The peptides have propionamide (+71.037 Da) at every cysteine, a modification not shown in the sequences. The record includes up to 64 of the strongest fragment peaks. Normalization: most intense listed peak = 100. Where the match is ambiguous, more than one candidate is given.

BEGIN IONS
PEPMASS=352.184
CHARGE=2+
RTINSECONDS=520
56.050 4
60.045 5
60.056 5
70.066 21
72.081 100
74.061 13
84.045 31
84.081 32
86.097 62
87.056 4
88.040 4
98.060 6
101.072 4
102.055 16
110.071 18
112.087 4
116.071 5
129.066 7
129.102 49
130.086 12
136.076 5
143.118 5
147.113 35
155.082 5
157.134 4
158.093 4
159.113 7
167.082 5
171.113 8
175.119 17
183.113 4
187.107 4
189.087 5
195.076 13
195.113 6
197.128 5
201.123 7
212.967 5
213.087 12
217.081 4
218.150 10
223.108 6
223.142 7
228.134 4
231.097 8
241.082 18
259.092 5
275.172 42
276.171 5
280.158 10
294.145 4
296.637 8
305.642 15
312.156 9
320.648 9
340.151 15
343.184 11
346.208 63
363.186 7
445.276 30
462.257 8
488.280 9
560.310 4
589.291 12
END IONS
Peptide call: EEVAGAK - near certain
Chemical formula: C29H50N8O12; Calculated monoisotopic mass: 702.3548 Da; Measured neutral mass: 702.353 Da
Fragment ions:
72.081 → imm. V
84.045 → imm. E-H2O
84.081 → imm. K-NH3
101.072 → int(AG-CO)
102.055 → a1
129.066 → int(AG)
129.102 → y1-H2O
130.086 → y1-NH3
143.118 → int(VA-CO)
147.113 → y1
171.113 → int(VA)
201.123 → y2-NH3
218.150 → y2
223.142 → y5++
228.134 → int(VAG)
231.097 → a2
241.082 → b2-H2O
259.092 → b2
275.172 → y3
340.151 → b3-H2O
346.208 → y4
445.276 → y5

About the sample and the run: Sample origin: Bos taurus. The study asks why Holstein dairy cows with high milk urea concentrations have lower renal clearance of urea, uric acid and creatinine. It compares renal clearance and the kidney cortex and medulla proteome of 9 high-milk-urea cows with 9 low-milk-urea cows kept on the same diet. Experimental condition: strain: German Holstein; material: kidney cortex and medulla; medium: total mixed ration, 15% crude protein. Peptides were produced with trypsin as the protease. MS instrument: Q Exactive HF.